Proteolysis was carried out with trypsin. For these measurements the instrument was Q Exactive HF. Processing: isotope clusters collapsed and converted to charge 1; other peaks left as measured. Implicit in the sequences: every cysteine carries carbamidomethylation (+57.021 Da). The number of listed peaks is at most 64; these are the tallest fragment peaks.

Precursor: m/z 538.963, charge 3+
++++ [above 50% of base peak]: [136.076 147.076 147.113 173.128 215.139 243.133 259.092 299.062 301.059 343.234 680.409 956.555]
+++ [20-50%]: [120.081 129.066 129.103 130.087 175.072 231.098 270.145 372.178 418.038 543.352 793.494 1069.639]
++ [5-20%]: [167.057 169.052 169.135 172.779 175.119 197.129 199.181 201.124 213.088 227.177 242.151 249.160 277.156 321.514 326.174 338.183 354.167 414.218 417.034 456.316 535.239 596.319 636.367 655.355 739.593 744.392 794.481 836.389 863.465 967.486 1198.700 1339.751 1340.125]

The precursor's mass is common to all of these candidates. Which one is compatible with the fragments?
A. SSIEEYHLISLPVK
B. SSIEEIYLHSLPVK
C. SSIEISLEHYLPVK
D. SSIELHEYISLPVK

B, sequence SSIEEIYLHSLPVK.

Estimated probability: 99%
Fragment annotation:
y(1)-H2O	129.103
y(1)-NH3	130.087
Imm-Y	136.076
a(2)	147.076
y(1)	147.113
int PV-CO	169.135
int SI-CO	173.128
b(2)	175.072
int PV	197.129
int SI	201.124
int IE-CO	215.139
int EE-CO	231.098
int IE	243.133
int IY-CO	249.160
int EE	259.092
b(3)-H2O	270.145
int IY	277.156
int LHS	338.183
y(3)	343.234
int IEE-H2O	354.167
int IEE	372.178
y(4)	456.316
int EEIY	535.239
y(5)	543.352
y(11)-H2O++	655.355
y(6)	680.409
y(7)	793.494
y(8)	956.555
y(9)	1069.639